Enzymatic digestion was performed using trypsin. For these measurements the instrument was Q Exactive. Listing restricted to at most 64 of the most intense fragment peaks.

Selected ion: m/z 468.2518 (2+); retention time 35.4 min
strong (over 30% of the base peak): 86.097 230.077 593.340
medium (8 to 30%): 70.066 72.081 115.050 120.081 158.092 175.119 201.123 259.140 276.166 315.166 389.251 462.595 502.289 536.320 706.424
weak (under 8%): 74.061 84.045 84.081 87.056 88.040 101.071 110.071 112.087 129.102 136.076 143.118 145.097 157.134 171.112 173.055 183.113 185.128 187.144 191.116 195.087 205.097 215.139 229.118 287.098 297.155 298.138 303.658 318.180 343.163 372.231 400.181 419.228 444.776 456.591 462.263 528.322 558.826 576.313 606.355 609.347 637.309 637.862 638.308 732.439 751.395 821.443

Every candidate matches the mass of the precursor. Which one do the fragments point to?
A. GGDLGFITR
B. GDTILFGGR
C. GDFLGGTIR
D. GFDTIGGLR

A - GGDLGFITR. Matched fragment ions of the b and y series: 11 for A, 2 for B, 3 for C and 2 for D.

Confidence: very strong
Fragment matches: 175.119 = y1 +R | 276.166 = y2 +T | 389.251 = y3 +I | 536.320 = y4 +F | 593.340 = y5 +G | 706.424 = y6 +L | 821.443 = y7 +D | 115.050 = b2 +GG | 230.077 = b3 +D | 343.163 = b4 +L | 400.181 = b5 +G | 158.092 = y1-NH3 | 259.140 = y2-NH3 | 576.313 = y5-NH3 | 87.056 = a2 | 315.166 = a4 | 143.118 = int(LG-CO) | 171.112 = int(LG) | 173.055 = int(GD) | 187.144 = int(IT-CO) | 201.123 = int(DL-CO) | 205.097 = int(GF) | 215.139 = int(IT) | 229.118 = int(DL) | 318.180 = int(LGF) | 419.228 = int(GFIT) | 74.061 = imm T | 86.097 = imm L/I | 88.040 = imm D | 112.087 = imm R-NH3 | 120.081 = imm F